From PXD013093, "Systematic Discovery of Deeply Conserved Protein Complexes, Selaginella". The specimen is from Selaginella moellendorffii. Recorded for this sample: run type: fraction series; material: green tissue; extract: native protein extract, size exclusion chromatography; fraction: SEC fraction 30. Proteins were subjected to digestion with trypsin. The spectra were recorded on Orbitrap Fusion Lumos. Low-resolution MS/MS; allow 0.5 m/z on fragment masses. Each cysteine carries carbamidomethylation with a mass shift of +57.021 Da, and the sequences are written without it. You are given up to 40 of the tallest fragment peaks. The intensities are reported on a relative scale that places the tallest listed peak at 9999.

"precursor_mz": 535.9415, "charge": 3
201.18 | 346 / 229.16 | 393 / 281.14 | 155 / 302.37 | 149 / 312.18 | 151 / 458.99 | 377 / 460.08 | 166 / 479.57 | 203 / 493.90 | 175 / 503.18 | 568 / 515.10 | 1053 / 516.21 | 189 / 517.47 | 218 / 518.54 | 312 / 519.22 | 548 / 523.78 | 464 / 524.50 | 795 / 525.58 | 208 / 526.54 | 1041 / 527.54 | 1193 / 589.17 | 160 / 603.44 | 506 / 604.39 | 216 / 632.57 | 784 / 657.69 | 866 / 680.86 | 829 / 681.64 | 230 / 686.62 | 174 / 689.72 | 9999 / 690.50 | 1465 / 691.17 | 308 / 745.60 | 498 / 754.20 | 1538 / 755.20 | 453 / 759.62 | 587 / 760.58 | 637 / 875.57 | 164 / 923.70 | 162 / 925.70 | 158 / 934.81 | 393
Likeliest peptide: VENSM(+15.99)LGQKPLAM(+15.99)R (almost certain, 99%)
Formula: C66H116N20O22S2
Precursor error: +0.8 ppm
Explained intensity: 55%
Measured neutral mass: 1604.803 Da
Order not shown by the fragments: S4-M5, G7-Q8, P10-R14
Fragment matches: 689.72 y12^2+; 754.20 y13^2+; 515.10 y9^2+; 632.57 y11^2+; 503.18 y13^3+; 603.44 y5; 229.16 b2; 458.99 y8^2+; 201.18 a2; 604.39 y5 isotope; 875.57 b8